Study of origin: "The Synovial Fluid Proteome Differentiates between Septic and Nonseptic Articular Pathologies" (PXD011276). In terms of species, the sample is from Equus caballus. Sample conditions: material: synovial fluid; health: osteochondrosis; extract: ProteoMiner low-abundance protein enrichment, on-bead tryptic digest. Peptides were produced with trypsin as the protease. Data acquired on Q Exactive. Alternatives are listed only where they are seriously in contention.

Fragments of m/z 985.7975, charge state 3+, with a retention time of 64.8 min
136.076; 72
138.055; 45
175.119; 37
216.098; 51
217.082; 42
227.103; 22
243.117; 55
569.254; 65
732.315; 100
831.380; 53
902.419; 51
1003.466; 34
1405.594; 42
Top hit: DTSKDQFSLQLSSVTAEDTAVYYC(+57.02)AR - probable, 90%
Modifications: carbamidomethylation on C24 | Molecular formula: C126H195N33O47S | Mass error: +3.5 ppm | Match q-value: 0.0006 | Protein match: Ig-like domain-containing protein (H9GZQ3) | Taxon: Equus caballus | Order not shown by the fragments: D1-T2, S3-D18, Y23-A25
Assignments:
136.076; 72 [imm Y]
138.055; 45 [?]
175.119; 37 [y1]
216.098; 51 [?]
217.082; 42 [b2]
227.103; 22 [?]
243.117; 55 [?]
569.254; 65 [y4]
732.315; 100 [y5]
831.380; 53 [y6]
902.419; 51 [y7]
1003.466; 34 [y8]
1405.594; 42 [?]